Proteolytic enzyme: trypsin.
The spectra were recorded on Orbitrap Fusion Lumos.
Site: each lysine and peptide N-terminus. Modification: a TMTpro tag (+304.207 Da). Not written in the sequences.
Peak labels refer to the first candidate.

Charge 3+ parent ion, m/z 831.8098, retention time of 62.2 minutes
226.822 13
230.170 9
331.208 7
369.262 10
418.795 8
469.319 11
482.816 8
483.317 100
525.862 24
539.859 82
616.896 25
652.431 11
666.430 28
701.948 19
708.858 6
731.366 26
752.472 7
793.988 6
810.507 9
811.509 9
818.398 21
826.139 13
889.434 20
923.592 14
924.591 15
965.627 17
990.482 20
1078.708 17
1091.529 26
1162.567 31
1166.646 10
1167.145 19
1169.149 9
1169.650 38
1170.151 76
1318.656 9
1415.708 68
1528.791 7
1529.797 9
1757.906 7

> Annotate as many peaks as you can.
y3 331.208
b1++ 369.262
b2++ 418.795
b3++ 483.317
b4++ 539.859
b6++ 616.896
b7++ 666.430
b8++ 701.948
y7 731.366
b9++ 752.472
b10-H2O++ 793.988
y8 818.398
p-NH3+++ 826.139
y9 889.434
b3 965.627
y10 990.482
b4 1078.708
y11 1091.529
y12 1162.567
y14 1318.656
y15 1415.708
y16 1528.791
y16 iso1 1529.797

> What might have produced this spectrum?
KVEIPGVATTASPSSEVGR
Confidence: 0.99
Other contenders: nothing close

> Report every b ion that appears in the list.
b1, b2, b3, b4, b6, b7, b8 and b9.

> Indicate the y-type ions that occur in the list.
y3, y7, y8, y9, y10, y11, y12, y14, y15 and y16.

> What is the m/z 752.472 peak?
m/z 752.472 is assigned as b9++, that is, the first 9 residues (KVEIPGVAT), charge 2+.